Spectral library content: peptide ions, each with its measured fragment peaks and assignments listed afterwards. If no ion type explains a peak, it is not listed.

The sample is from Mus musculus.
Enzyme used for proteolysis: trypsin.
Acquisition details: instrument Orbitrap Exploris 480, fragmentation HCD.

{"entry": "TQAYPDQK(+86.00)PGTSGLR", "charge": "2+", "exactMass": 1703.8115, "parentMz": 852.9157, "MZ": [687.379,670.352,669.370,590.322,533.300,464.215,447.190,446.203,436.219,432.257,345.226,341.145,301.151,284.124,283.141,230.113,213.086,212.103,202.118,200.102,175.119,136.076], "y": [77,4,2,5,2,8,2,2,12,4,2,5,100,5,3,72,4,2,3,2,4,4], "assignment": ["y7","y7-17","y7-18","y6","y5","b4","b4-17","b4-18","a4","y4","y3","int. PDQ","b3","b3-17","b3-18","b2","b2-17","b2-18","a2","int. QA","y1","immonium Y"]}
Reliability: 0.99

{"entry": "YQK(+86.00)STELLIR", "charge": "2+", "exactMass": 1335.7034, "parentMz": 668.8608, "MZ": [831.495,813.486,744.465,643.418,514.371,401.289,292.129,288.204,275.103,264.135,175.119,136.076], "y": [95,4,24,13,15,8,24,7,11,4,22,100], "assignment": ["y7","y7-18","y6","y5","y4","y3","b2","y2","b2-17","a2","y1","immonium Y"]}
Reliability: 0.99

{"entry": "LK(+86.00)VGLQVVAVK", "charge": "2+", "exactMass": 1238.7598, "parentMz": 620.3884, "MZ": [912.592,813.520,643.422,416.288,328.186,317.223,246.183,147.114,130.087,129.102], "y": [100,94,16,17,35,18,12,28,12,50], "assignment": ["y9","y8","y6","y4","b2","y3","y2","y1","y1-17","y1-18"]}
Reliability: 0.99

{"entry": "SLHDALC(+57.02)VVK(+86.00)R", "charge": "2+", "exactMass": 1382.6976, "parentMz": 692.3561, "MZ": [995.503,967.500,797.363,637.328,524.247,506.237,496.256,453.209,437.217,435.200,366.180,338.183,324.130,320.172,201.124,175.119,173.129,110.071], "y": [3,1,4,6,18,2,3,20,6,1,3,25,9,17,3,19,22,100], "assignment": ["b9","a9","b7","b6","b5","b5-18","a5","b4","int. LHDA","b4-18","int. LHD","b3","int. HDA","b3-18","b2","y1","a2","immonium H"]}
Reliability: 0.99